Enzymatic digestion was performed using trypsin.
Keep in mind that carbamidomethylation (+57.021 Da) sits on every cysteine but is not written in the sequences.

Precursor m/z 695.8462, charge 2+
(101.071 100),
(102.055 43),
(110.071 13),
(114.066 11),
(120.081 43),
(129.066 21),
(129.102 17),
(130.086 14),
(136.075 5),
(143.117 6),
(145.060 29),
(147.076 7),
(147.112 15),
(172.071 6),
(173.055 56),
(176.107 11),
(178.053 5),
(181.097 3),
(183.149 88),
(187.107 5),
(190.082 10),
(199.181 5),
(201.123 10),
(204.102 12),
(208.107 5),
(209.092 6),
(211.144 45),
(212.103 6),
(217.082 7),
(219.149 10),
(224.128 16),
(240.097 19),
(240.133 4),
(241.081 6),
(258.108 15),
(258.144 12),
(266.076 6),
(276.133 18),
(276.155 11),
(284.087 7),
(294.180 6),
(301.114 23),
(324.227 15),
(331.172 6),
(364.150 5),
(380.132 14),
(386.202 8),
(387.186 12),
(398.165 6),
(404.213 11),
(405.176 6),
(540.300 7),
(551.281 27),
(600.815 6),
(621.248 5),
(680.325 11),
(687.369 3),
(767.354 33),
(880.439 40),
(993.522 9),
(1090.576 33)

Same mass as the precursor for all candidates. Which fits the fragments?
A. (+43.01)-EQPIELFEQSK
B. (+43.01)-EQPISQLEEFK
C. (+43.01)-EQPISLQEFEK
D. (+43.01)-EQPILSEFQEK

D = (+43.01)-EQPILSEFQEK. b and y ion matches: 7 for A, 8 for B, 9 for C and 12 for D.

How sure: 90%
Fragment matches:
101.071: Q immonium
173.055: b_1
120.081: F immonium
102.055: E immonium
880.439: y_7
1090.576: y_9
767.354: y_6
145.060: a_1
551.281: y_4
301.114: b_2
129.102: y_1-H2O
324.227: internal PIL
147.112: y_1
130.086: y_1-NH3
258.144: y_2-H2O
387.186: y_3-NH3
404.213: y_3
680.325: y_5
276.155: y_2
993.522: y_8
386.202: y_3-H2O
284.087: b_2-NH3
540.300: internal PILSE
398.165: b_3
405.176: internal EFQ
600.815: y_10-H2O(2+)
364.150: internal SEF
687.369: internal PILSEF